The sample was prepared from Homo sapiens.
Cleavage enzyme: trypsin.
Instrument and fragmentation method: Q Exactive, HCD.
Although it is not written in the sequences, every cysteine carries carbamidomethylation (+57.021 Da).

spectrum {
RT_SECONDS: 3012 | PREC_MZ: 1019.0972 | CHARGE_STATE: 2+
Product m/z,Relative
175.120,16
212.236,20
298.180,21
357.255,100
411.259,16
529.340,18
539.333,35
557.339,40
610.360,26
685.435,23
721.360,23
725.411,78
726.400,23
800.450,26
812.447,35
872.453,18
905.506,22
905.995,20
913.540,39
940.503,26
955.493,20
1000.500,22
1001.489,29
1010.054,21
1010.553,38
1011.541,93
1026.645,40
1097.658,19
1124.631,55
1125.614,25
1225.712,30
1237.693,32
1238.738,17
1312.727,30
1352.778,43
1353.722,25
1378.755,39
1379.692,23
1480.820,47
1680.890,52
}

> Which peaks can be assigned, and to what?
b3-NH3 298.180, y3 357.255, b5 557.339, y6-H2O 610.360, b6 685.435, y7 725.411, b7 800.450, y8 812.447, y17²⁺ 905.506, b8 913.540, y9 940.503, precursor-NH3²⁺ 1010.553, y10 1011.541, b10 1097.658, y11 1124.631, b11 1225.712, y12 1237.693, b12 1312.727, b14 1480.820, b16 1680.890

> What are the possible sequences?
KVSEIKDILAQSPAAEPLK (99%)

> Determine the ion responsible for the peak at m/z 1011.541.
At m/z 1011.541: y10, corresponding to the last 10 residues (AQSPAAEPLK), charge 1+.

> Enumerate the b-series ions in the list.
b5, b6, b7, b8, b10, b11, b12, b14 and b16.

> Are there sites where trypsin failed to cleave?
Cleavage was missed after K1 and K6, for a total of 2.